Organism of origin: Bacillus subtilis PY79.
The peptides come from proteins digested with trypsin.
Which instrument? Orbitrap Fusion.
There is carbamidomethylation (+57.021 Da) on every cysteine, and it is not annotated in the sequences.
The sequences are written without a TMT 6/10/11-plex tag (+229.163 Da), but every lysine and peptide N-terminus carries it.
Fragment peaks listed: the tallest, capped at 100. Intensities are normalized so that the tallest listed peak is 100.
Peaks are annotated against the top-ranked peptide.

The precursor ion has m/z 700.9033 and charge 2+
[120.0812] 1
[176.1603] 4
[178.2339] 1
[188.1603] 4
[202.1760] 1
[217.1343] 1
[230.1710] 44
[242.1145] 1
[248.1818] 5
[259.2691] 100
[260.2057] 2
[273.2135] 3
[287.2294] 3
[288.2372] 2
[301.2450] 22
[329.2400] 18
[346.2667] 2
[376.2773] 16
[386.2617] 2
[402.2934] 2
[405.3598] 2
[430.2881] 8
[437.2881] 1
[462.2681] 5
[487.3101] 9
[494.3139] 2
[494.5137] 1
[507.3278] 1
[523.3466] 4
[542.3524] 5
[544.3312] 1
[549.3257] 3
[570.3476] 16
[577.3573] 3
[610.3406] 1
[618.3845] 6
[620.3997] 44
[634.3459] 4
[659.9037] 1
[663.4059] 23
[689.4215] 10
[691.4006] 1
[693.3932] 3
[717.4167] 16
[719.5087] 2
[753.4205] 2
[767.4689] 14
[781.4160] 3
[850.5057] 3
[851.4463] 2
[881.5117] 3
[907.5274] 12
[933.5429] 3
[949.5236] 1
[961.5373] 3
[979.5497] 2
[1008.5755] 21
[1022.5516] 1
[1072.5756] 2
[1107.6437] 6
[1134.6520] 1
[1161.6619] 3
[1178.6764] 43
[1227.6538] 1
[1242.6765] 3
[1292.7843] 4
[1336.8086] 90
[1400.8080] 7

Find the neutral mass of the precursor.
With 1.00728 as the proton mass, (m/z − 1.00728) × 2 = 1399.792 Da.

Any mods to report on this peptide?
Yes, record oxidation on M4.

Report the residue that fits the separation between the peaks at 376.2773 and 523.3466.
The difference is 147.0693, which corresponds to phenylalanine (F), residue mass 147.0684.

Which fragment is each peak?
y1 = 376.2773, y2 = 523.3466, y3 = 620.3997, y4 = 767.4689, y7 = 1072.5756, b1 = 329.2400, b2 = 430.2881, b3 = 487.3101, b4 = 634.3459, b5 = 781.4160, y5-CH4SO = 850.5057, y6-CH4SO = 907.5274, y7-CH4SO = 1008.5755, b4-CH4SO = 570.3476, b5-CH4SO = 717.4167, b7-CH4SO = 961.5373, a1 = 301.2450, a2 = 402.2934, a5 = 753.4205, precursor = 1400.8080, imm. F = 120.0812, intact tag = 230.1710

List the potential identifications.
VTGM(ox)FPFK, probability 99%

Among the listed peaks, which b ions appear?
b1, b2, b3, b4 and b5.

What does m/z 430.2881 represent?
m/z 430.2881 is identified as b2, representing the first 2 residues (VT), charge 1+.